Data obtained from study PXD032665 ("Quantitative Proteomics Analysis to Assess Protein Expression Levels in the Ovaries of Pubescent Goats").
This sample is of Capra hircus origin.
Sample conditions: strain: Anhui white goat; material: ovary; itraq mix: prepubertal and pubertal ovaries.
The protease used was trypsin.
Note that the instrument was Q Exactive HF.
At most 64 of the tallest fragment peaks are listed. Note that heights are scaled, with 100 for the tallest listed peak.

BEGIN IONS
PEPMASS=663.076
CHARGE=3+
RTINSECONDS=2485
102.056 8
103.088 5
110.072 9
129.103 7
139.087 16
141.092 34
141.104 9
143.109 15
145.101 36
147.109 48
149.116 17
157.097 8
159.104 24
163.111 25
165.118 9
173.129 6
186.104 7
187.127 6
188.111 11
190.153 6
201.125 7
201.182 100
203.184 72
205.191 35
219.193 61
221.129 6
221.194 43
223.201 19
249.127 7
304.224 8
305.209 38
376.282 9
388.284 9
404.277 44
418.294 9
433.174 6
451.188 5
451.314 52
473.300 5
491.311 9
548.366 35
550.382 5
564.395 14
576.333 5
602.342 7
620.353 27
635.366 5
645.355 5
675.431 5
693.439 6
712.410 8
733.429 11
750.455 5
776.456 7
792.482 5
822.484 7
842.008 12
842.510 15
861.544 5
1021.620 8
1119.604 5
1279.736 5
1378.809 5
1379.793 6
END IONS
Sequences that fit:
  [iTRAQ8plex]-VSELK[iTRAQ8plex]EELK[iTRAQ8plex] | high, 99%
Modified residues: an iTRAQ 8-plex tag on the N-terminus, an iTRAQ 8-plex tag on K5 and an iTRAQ 8-plex tag on K9
Formula: C68[13C]21H155N20[15N]3O26
Bonds covered: 8 of 8
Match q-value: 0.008
Source protein: Heterogeneous nuclear ribonucleoprotein U (HNRNPU, A0A452DR33)
Residues whose order the peaks leave open: none
Peak identities: 451.314 y1, 404.277 b1, 305.209 cleaved tag, 620.353 b3, 564.395 y2, 733.429 b4, 491.311 b2, 376.282 a1, 712.410 b7^2+, 102.056 imm. E, 822.484 y4, 602.342 b3-H2O, 693.439 y3, 473.300 b2-H2O, 792.482 y8^2+, 675.431 y3-H2O